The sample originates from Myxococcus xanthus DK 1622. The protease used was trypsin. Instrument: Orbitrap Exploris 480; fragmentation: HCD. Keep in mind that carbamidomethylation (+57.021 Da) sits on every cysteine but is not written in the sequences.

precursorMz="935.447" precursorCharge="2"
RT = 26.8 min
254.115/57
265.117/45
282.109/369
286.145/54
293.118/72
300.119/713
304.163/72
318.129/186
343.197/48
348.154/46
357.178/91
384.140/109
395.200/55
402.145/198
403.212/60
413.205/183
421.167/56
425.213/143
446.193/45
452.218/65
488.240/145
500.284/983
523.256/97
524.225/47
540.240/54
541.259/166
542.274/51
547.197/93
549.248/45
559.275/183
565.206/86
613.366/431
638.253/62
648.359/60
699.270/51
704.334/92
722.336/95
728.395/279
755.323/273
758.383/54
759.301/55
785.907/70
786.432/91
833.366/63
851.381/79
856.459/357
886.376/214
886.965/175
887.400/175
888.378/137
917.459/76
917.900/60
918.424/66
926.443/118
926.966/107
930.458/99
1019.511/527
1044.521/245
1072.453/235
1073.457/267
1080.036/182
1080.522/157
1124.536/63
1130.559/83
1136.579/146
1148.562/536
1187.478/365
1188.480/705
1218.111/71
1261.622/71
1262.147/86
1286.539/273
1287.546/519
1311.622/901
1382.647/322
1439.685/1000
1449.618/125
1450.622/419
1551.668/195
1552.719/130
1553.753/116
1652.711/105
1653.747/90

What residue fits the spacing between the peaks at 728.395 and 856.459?
The gap comes to 128.064. The residue that fits is glutamine (Q), residue mass 128.059.

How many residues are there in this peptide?
Residue count: 16.

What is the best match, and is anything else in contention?
DTTLGAYEYQDLPVER
Posterior probability: 0.99

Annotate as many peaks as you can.
304.163 [y2]; 500.284 [y4]; 613.366 [y5]; 728.395 [y6]; 856.459 [y7]; 1019.511 [y8]; 1148.562 [y9]; 1311.622 [y10]; 1382.647 [y11]; 1439.685 [y12]; 318.129 [b3]; 488.240 [b5]; 559.275 [b6]; 722.336 [b7]; 851.381 [b8]; 1130.559 [y9-H2O]; 300.119 [b3-H2O]; 413.205 [b4-H2O]; 541.259 [b6-H2O]; 704.334 [b7-H2O]; 833.366 [b8-H2O]; 1450.622 [b13-NH3]; 926.443 [p-H2O++]; 343.197 [internal TLGA]; 357.178 [internal QDL]
Apparently also in the isolation window: GCTTYVDWMSQDSYR [z=2] - 425.213 [y3]; 540.240 [y4]; 886.376 [y7]; 1072.453 [y8]; 1187.478 [y9]; 1449.618 [y11]